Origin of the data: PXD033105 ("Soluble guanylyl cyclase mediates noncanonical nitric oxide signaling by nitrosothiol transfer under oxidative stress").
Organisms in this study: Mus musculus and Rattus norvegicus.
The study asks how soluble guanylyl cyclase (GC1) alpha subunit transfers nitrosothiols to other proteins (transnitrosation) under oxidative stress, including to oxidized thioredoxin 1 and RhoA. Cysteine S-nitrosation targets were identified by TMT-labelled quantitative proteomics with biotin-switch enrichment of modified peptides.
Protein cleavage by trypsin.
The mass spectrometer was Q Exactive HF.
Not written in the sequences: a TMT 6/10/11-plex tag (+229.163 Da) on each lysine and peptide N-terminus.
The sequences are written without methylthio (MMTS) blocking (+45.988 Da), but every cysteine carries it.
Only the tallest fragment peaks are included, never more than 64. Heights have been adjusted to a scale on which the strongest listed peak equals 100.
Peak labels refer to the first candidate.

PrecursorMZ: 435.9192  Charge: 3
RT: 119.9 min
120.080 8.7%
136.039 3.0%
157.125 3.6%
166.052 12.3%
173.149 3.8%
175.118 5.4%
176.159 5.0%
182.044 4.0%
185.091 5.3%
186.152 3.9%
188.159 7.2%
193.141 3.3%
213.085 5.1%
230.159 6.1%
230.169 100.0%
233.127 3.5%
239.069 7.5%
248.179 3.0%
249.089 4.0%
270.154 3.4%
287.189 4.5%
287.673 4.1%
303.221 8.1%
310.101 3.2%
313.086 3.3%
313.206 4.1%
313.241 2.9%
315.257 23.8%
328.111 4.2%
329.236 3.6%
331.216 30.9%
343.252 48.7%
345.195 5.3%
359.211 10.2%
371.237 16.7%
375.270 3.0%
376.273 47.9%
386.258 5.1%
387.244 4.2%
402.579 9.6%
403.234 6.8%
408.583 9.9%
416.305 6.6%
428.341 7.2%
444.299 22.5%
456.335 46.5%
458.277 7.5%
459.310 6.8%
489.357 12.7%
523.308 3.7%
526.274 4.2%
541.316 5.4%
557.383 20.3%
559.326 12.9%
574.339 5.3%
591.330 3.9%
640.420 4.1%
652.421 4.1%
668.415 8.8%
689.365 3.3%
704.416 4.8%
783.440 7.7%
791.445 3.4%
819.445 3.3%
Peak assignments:
- 230.17: whole tag
- 315.26: a1
- 328.11: internal PDD
- 343.25: b1
- 376.27: y1
- 428.34: a2
- 456.34: b2
- 459.31: y2-CH4SO
- 523.31: y2
- 574.34: y3-CH4SO
- 640.42: a4
- 668.42: b4
- 689.37: y4-CH4SO
- 783.44: b5
Suggested sequence: LLPDDM(+15.99)K 0.99
Modified residues: oxidation on M6 | Formula: C52[13C]8H102N10[15N]2O17S | Theoretical neutral mass: 1304.7416 Da | Explained intensity: 48% | Backbone bonds with an ion: 5 of 6 | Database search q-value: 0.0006 | Precursor neutral mass: 1304.736 Da | Order not shown by the fragments: P3-D4